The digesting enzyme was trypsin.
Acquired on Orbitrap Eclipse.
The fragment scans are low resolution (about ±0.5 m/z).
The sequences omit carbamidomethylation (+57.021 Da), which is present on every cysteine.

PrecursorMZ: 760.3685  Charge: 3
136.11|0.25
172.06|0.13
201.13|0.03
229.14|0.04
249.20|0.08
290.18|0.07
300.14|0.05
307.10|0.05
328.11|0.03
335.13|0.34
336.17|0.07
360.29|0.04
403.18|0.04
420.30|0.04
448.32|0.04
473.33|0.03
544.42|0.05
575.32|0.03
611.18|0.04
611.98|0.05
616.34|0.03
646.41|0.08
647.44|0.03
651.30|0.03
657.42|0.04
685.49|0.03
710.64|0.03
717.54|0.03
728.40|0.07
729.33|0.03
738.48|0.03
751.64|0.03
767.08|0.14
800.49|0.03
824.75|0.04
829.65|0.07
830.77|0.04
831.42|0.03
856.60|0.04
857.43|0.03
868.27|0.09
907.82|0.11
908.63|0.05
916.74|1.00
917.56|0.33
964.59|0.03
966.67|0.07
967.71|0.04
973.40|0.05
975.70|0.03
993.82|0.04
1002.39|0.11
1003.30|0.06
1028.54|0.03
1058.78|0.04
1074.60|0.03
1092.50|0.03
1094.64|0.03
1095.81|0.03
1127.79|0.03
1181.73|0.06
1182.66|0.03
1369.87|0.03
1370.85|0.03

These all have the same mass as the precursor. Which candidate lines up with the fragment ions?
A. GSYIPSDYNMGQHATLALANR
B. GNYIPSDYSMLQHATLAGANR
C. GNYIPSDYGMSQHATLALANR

GNYIPSDYGMSQHATLALANR, listed as C. b and y ions that find a matching peak: 8 for A, 11 for B and 18 for C.

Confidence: 99%
Peak annotations: {"916.74": "y17++", "335.13": "b3", "136.11": "Y immonium", "767.08": "y14++", "172.06": "b2", "907.82": "y17-H2O++", "868.27": "y16++", "966.67": "y9", "829.65": "y8", "1181.73": "y11", "544.42": "y5", "830.77": "y8 M+1", "824.75": "y15++", "448.32": "b4", "967.71": "y9 M+1", "360.29": "y3", "1369.87": "y13", "1182.66": "y11 M+1", "473.33": "y4", "685.49": "y13++", "1370.85": "y13 M+1", "1094.64": "y10"}